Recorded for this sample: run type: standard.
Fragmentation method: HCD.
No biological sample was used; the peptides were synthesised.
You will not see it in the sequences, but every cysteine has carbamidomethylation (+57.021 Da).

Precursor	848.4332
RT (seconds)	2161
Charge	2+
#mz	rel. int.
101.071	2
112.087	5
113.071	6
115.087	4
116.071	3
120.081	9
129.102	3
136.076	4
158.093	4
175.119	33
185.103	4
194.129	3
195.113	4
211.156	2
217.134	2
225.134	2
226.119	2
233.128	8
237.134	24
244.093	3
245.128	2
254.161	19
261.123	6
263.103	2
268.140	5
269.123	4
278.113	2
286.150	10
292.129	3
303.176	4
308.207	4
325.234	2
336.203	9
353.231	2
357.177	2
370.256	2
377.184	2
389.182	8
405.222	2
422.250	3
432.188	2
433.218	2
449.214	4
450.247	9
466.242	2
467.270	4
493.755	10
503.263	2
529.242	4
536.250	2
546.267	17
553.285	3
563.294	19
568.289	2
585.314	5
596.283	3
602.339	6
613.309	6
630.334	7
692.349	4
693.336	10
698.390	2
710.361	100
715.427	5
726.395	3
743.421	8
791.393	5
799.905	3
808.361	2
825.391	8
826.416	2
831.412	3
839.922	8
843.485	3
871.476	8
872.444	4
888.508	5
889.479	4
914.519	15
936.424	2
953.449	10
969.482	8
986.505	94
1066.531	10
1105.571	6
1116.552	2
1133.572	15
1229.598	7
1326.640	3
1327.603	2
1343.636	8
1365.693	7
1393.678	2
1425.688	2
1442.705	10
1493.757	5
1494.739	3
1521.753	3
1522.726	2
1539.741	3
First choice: PRVNYLQDFPYQR
Probability: 99%
Runners-up: none found
Theoretical neutral mass: 1694.8529 Da | Cleavages seen: 12 of 12 | Neutral mass: 1694.852 Da | Order not shown by the fragments: none
Peak assignments:
immonium Q	101.071
immonium R-NH3	112.087
immonium F	120.081
immonium Y	136.076
y1-NH3	158.093
y1	175.119
int FP-CO	217.134
int PY-CO	233.128
b2-NH3	237.134
int QD	244.093
int FP	245.128
b2	254.161
int PY	261.123
int DF	263.103
int NY	278.113
y2-NH3	286.150
int YQ	292.129
y2	303.176
a3	325.234
b3-NH3	336.203
b3	353.231
int LQD	357.177
int VNY	377.184
int PYQ	389.182
y3-NH3	449.214
b4-NH3	450.247
y3	466.242
b4	467.270
b8++	493.755
int FPYQ	536.250
y4-NH3	546.267
y4	563.294
a5	602.339
b5-NH3	613.309
b5	630.334
y5-NH3	693.336
y5	710.361
a6	715.427
b6-NH3	726.395
b6	743.421
y12-NH3++	791.393
y12++	799.905
y6-NH3	808.361
y6	825.391
parent-NH3++	839.922
a7	843.485
b7	871.476
y7-NH3	936.424
y7	953.449
b8-NH3	969.482
b8	986.505
y8	1066.531
a9	1105.571
b9-NH3	1116.552
b9	1133.572
y9	1229.598
y10	1343.636
a11	1365.693
b11	1393.678
y11-NH3	1425.688
y11	1442.705
a12	1493.757
b12	1521.753